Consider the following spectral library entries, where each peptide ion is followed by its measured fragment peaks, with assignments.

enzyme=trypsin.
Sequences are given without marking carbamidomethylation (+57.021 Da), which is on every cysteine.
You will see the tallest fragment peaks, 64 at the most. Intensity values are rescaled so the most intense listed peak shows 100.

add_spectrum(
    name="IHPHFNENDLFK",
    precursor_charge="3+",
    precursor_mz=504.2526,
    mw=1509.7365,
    moz=[110.07,115.09,117.09,120.08,129.10,130.09,133.09,136.08,141.07,147.11,158.09,159.08,166.06,175.12,178.13,180.10,186.09,201.07,201.12,207.11,207.13,219.08,223.16,226.12,234.12,235.12,246.09,247.07,251.15,261.16,276.17,294.18,318.11,332.20,354.17,360.22,403.23,407.26,419.17,423.23,431.26,520.25,528.28,537.28,544.35,545.34,582.28,582.78,608.31,609.31,630.80,636.33,641.36,690.33,691.33,691.43,692.34,754.44,755.34,762.45,854.34,877.48,879.42,1026.49],
    h=[100,6,5,94,77,40,6,22,11,45,5,6,58,14,13,9,12,20,10,12,5,16,22,21,41,71,12,37,70,31,17,26,18,11,6,16,9,5,13,14,17,6,20,27,28,5,12,15,63,24,10,6,41,5,25,9,18,11,27,31,13,36,15,22],
    annotation=["imm H","","","imm F","y1-18","y1-17","","","","y1","","","","","","","","","","","","","a2","","","","","","b2","","y2-18","y2","","","","","","y3","","","","","","","","","y9^2+","y9^2+ 13C","","","y10^2+","y5","","y11-18^2+","","","","","","","","","y7","y8"]
)
How sure: 0.99

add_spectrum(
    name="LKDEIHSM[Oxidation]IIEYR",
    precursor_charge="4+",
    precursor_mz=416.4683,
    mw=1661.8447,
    moz=[117.09,120.08,127.09,129.10,130.09,133.09,136.08,147.11,158.09,175.12,206.09,235.07,242.19,247.11,253.17,253.66,265.12,321.15,331.19,335.15,338.18,352.52,368.70,393.18,399.26,403.21,408.23,412.22,429.20,432.19,439.74,442.71,444.73,448.23,449.21,450.21,453.74,462.25,467.22,472.24,476.73,484.29,485.74,494.25,495.22,496.28,528.28,542.28,562.32,563.33,580.31,581.33,582.25,599.34,676.41,711.27,729.29,736.40,814.39,842.37,857.39,885.38,942.46,970.47],
    h=[2,4,3,36,3,3,7,4,14,23,4,3,6,6,2,3,6,6,15,5,58,2,4,4,5,6,5,14,4,4,6,3,3,9,26,8,5,3,100,2,8,7,24,2,3,3,15,3,3,3,13,9,4,2,3,6,10,3,4,4,3,3,3,7],
    annotation=["","","","","","","imm Y","","y1-17","y1","","internal SM[Oxidation]","b2","","","","","y2-17","","","y2","","b6^2+","","","b7-18^2+","","b7^2+","","","","","","","y3-18","","","","y3","","b8-18^2+","","b8^2+","","internal DEIH","","","b9^2+","","","y4","b5-18","","b5","","","","b6","","","","","","b8"]
)
How sure: 0.98

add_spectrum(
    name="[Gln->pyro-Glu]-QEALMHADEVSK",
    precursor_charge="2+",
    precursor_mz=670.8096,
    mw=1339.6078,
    moz=[102.06,104.05,110.07,120.08,129.10,130.09,136.08,138.05,147.11,155.08,157.13,173.09,175.09,175.12,183.11,185.13,201.09,201.12,209.10,211.11,216.13,229.12,234.14,269.11,290.15,312.12,333.21,340.15,355.70,358.16,389.22,393.19,397.21,425.20,453.17,458.71,462.25,492.25,502.30,552.24,573.33,577.28,606.31,648.32,661.82,665.31,683.28,693.31,710.39,764.34,767.37,785.38,879.36,894.46,912.47,916.42,983.50,1008.41,1079.48,1090.51,1107.49,1108.47,1112.53,1176.50],
    h=[17,5,82,13,76,51,7,7,58,6,28,11,17,44,30,5,17,61,16,18,34,18,92,7,15,23,17,23,13,17,8,28,42,56,7,14,23,5,23,17,51,14,8,70,30,14,6,28,52,12,6,100,26,21,23,42,21,55,7,5,25,18,19,5],
    annotation=["imm E","imm M","imm H","","y1-18","y1-17","","","y1","","internal AL-28","internal EA-28","","","","internal AL","internal EA","internal EV-28","internal HA","internal EV-18","y2-18","internal EV","y2","internal MH","","b3","y3","","","","","y7^2+","a4","b4","internal HADE","y8^2+","y4","","","","","y5","","y6","","a6","","b6","","b7","y7-18","y7","b8","","","y8","","b9","a10","","b10","","","b11-18"]
)
How sure: 0.99

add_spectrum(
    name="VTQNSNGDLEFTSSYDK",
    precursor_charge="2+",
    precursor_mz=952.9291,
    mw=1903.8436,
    moz=[194.43,232.64,262.14,287.79,311.45,512.24,599.27,700.32,772.08,847.38,848.49,912.43,927.90,976.43,1134.19,1261.55,1262.57,1376.60,1576.68,1577.67,1717.23],
    h=[23,27,52,28,27,40,46,67,38,67,100,33,40,58,42,54,66,45,54,57,42],
    annotation=["","","y2","","","y4","y5","y6","","y7","","","","y8","","y11","","b13-17","y14","y14 13C",""]
)
How sure: 0.99

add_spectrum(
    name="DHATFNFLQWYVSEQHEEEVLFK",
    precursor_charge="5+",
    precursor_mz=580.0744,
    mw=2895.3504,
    moz=[84.04,86.10,89.06,120.08,129.10,136.07,136.08,147.11,159.08,233.16,242.15,248.10,253.09,260.11,269.13,270.13,287.15,294.17,298.12,322.15,324.13,407.16,407.26,425.17,425.19,482.20,506.34,525.89,554.23,559.26,570.79,572.24,644.98,686.27,686.30,687.85,788.33,815.35,818.90,819.42,833.33,833.37,869.36,893.45,893.49,901.42,911.95,946.46,968.38,968.42,1030.51,1030.52,1030.55,1057.48,1067.48,1074.50,1074.53,1081.47,1141.55,1374.64,1374.66,1473.72,1474.69,1951.97],
    h=[12,24,14,85,15,26,15,16,32,15,15,19,49,12,12,14,21,36,14,14,33,36,15,55,28,13,14,24,30,17,16,17,15,36,30,33,19,20,18,14,33,29,15,16,16,34,28,19,14,31,15,33,14,31,14,25,34,26,22,100,19,52,13,13],
    annotation=["imm E-18","imm L/I","","","","","imm Y","","","","","","b2","","","","","","","","b3","b4-18","y3","b4","","","y4","","b5-18","","y9-18^2+","b5","","","b6","","","b7-18","y13^2+","","","b7","","y7","","","y14^2+","b8","","","","y8","","b9-17","","b9","","","y9-17","","y11","y12","",""]
)
How sure: 0.99

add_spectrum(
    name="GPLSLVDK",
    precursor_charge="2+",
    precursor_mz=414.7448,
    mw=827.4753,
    moz=[61.01,70.07,72.08,74.06,84.05,84.08,86.10,87.06,89.06,104.05,110.07,113.07,120.08,127.09,129.10,130.09,136.08,147.10,147.11,155.08,161.07,166.09,173.13,183.15,201.12,211.14,219.08,226.12,240.17,244.13,247.07,250.16,260.20,262.14,267.12,268.16,273.14,296.20,298.18,300.19,301.13,355.20,361.21,377.23,385.28,386.23,474.29,561.32,674.41],
    h=[1,69,10,1,1,10,35,2,1,10,7,10,16,100,12,11,7,1,19,49,3,9,9,9,8,4,1,4,4,3,1,1,3,23,3,6,3,7,1,1,3,1,13,1,1,10,6,11,1],
    annotation=["","imm P","imm V","","","imm K-17","imm L/I","","","","","","","a2","y1-18","y1-17","","","y1","b2","","","internal LS-28","internal PL-28","internal LS","internal PL","","","a3","y2-18","","b3-18","","y2","","b3","","","internal PLS","internal SLV","","b4","y3","y7-18^2+","","y7^2+","y4","y5","y6"]
)
How sure: 0.99